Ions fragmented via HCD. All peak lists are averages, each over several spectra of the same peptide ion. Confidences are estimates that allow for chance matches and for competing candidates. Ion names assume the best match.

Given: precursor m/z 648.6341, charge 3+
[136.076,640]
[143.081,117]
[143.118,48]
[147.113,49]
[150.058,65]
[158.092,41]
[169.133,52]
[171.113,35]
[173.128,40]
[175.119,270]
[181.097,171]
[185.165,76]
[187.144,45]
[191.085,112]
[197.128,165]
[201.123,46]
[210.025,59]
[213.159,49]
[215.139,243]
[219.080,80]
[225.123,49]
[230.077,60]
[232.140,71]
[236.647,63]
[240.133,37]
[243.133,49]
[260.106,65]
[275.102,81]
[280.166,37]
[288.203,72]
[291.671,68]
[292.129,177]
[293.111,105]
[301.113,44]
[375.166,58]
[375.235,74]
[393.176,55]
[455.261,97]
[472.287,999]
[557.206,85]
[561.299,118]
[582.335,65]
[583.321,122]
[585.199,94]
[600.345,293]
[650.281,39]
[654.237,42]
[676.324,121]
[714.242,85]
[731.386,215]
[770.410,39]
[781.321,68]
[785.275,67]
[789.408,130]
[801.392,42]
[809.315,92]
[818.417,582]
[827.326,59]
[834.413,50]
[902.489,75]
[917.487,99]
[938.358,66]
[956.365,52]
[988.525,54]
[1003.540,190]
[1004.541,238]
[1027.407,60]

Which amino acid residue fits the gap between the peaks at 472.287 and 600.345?
Here the gap is 128.058, a match for glutamine (Q) with its residue mass of 128.059.

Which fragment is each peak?
472.287 is y4 | 136.076 is imm Y | 818.417 is y7 | 600.345 is y5 | 175.119 is y1 | 731.386 is y6 | 197.128 is a2 | 583.321 is y5-17 | 191.085 is internal-SM-28 | 293.111 is internal-YE | 917.487 is y8 | 455.261 is y4-17 | 809.315 is b6-18 | 275.102 is internal-YE-18 | 219.080 is internal-SM | 375.235 is y3 | 288.203 is y2 | 291.671 is y5-18^2+ | 938.358 is b7-18 | 582.335 is y5-18 | 260.106 is internal-MQ | 236.647 is y4^2+ | 1027.407 is b8 | 827.326 is b6 | 988.525 is y9 | 956.365 is b7 | 225.123 is b2 | 143.118 is internal-AV-28 | 201.123 is internal-SL | 801.392 is y7-17 | 158.092 is y1-17 | 173.128 is internal-SL-28 | 171.113 is internal-AV

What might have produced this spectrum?
E[Glu->pyro-Glu]IYEM[Oxidation]YEAVSMQPSLR
Probability correct: 99%

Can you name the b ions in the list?
b2, b6, b7 and b8.

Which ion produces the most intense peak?
Ion y4 is the peak at m/z 472.287: the last 4 residues (PSLR), charge 1+.

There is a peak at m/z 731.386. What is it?
The peak at m/z 731.386 comes from y6, that is, the last 6 residues (MQPSLR), charge 1+.

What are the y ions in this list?
y1, y2, y3, y4, y5, y6, y7, y8 and y9.